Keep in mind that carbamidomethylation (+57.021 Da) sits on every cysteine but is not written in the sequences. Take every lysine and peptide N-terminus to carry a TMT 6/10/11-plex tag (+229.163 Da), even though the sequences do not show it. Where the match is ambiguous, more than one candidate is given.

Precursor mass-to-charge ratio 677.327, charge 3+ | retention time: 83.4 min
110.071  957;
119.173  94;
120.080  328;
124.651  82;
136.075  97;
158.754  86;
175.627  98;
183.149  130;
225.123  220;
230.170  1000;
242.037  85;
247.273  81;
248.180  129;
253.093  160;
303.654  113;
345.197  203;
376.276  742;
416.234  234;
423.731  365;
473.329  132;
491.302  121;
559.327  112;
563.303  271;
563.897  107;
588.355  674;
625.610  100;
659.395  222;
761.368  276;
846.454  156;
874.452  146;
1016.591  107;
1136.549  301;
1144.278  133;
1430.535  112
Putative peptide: DAFDT[Phospho]LFDHAPDK
Match confidence: 99%
Alternatives: -
Mods: phosphorylation on T5
Molecular formula: C83[13C]8H135N18[15N]2O30P
Calculated monoisotopic mass: 2028.9600 Da
Matched intensity: 69%
What each peak is: 230.170 is intact tag, 110.071 is immonium H, 376.276 is y1, 588.355 is y3, 120.080 is immonium F, 1136.549 is b8-H3PO4, 761.368 is b5-H3PO4, 563.303 is b3, 416.234 is b2, 659.395 is y4, 345.197 is b1, 253.093 is DH internal, 874.452 is b6-H3PO4, 491.302 is y2

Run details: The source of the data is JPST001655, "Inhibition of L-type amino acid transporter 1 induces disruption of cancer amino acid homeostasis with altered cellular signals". Material from Homo sapiens was analysed. Sample conditions: material: biliary tract cancer cells; strain: KKU-100; time: 30 min; extract: Fe(III)-IMAC phosphopeptide enrichment. Digestion was done with trypsin. The mass spectrometer used for acquisition was Q Exactive.